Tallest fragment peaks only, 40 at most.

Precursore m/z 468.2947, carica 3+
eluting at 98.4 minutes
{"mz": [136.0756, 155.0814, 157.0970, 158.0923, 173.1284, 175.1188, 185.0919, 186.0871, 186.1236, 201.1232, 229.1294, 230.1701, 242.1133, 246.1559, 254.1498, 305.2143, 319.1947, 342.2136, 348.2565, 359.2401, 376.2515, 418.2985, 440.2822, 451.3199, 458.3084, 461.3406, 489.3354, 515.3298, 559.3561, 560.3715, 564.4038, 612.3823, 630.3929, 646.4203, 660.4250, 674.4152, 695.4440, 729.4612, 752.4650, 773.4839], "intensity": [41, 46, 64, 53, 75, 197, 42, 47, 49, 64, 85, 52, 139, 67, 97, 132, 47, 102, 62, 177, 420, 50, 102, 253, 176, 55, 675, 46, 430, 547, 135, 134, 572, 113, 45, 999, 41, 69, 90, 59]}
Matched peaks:
158.0923  y1-NH3
173.1284  TV-CO internal
175.1188  y1
186.0871  AN internal
201.1232  TV internal
229.1294  y2-NH3
246.1559  y2
305.2143  intact tag
342.2136  y3-NH3
348.2565  a1
359.2401  y3
376.2515  b1
458.3084  y4
461.3406  a2
489.3354  b2
559.3561  y5
560.3715  b3
612.3823  y6-H2O
630.3929  y6
646.4203  a4
674.4152  b4
729.4612  y7
773.4839  b5
ID: (+304.21)-ALANVATVLAR, probability 0.99
Molecular formula: C56[13C]7H112N16[15N]2O17
Calculated monoisotopic mass: 1401.8628 Da
Precursor mass error: -0.4 ppm
Intensity explained: 80%
From protein: Nicastrin (Ncstn, P57716)
Location: 485-495
Protein's organism: Mus musculus
Neutral mass: 1401.862 Da
Residues the ladder does not order: none

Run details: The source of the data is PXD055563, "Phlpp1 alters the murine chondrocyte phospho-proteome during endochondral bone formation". Sample: Mus musculus. Experimental condition: material: chondrocytes; extract: total protein (unenriched); fraction: 06. Protease for the digest: trypsin. The experiment used Orbitrap Fusion Lumos as its mass spectrometer.